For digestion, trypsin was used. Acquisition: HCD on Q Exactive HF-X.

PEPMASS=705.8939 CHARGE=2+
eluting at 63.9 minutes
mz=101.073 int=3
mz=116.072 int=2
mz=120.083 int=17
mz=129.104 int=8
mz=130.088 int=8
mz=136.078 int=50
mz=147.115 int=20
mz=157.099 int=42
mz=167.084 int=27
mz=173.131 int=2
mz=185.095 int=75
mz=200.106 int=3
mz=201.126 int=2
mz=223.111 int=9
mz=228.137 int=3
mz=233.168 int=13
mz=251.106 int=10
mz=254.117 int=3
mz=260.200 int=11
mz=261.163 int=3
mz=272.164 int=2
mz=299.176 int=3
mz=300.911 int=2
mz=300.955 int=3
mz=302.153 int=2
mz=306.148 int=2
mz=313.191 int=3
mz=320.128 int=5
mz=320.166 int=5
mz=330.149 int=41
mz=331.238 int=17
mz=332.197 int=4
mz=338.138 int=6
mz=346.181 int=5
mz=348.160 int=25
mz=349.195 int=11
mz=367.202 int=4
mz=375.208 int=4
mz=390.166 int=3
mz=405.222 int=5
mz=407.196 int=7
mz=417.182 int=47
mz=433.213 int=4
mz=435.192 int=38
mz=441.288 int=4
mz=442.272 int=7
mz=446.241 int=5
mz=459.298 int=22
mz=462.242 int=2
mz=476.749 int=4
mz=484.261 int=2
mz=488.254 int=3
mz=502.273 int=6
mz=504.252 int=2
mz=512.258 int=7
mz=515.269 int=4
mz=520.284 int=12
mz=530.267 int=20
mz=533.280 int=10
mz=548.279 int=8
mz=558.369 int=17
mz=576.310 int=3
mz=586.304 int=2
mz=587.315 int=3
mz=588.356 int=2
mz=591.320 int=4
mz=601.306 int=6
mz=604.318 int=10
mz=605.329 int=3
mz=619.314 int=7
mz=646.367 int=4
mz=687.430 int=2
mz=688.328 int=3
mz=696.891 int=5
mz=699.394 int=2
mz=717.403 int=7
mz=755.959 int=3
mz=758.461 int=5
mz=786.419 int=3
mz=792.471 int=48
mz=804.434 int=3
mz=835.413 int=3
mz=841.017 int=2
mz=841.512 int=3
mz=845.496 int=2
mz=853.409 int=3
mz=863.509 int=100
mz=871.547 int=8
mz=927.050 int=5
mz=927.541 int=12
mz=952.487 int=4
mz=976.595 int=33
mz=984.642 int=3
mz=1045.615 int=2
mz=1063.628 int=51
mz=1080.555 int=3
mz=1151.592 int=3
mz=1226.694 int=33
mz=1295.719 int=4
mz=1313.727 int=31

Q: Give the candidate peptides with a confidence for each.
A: PSYSIASFVQAIK - secure, 99%

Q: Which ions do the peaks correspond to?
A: immonium Q (101.073), immonium F (120.083), y(1)-H2O (129.104), y(1)-NH3 (130.088), immonium Y (136.078), y(1) (147.115), a(2) (157.099), b(2)-H2O (167.084), SI-CO internal (173.131), b(2) (185.095), QA internal (200.106), SI internal (201.126), SY-CO internal (223.111), VQ internal (228.137), SY internal (251.106), y(2) (260.200), SIA internal (272.164), VQA internal (299.176), ASF internal (306.148), QAI internal (313.191), SYS-H2O internal (320.128), a(3) (320.166), b(3)-H2O (330.149), y(3) (331.238), SYS internal (338.138), b(3) (348.160), FVQ internal (375.208), a(4) (407.196), b(4)-H2O (417.182), b(4) (435.192), y(4)-H2O (441.288), y(4)-NH3 (442.272), y(4) (459.298), SFVQ internal (462.242), a(5) (520.284), b(5)-H2O (530.267), b(5) (548.279), y(5) (558.369), a(6) (591.320), b(6)-H2O (601.306), b(6) (619.314), prec-H2O^2 (696.891), y(7) (792.471), b(8)-H2O (835.413), y(8)-H2O (845.496), y(8) (863.509), b(9) (952.487), y(9) (976.595), y(10)-H2O (1045.615), y(10) (1063.628), b(10) (1080.555), b(11) (1151.592), y(11) (1226.694), y(12)-H2O (1295.719), y(12) (1313.727)

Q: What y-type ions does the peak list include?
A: y1, y2, y3, y4, y5, y7, y8, y9, y10, y11 and y12.

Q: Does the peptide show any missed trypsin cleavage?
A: None present.

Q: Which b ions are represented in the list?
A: b2, b3, b4, b5, b6, b9, b10 and b11.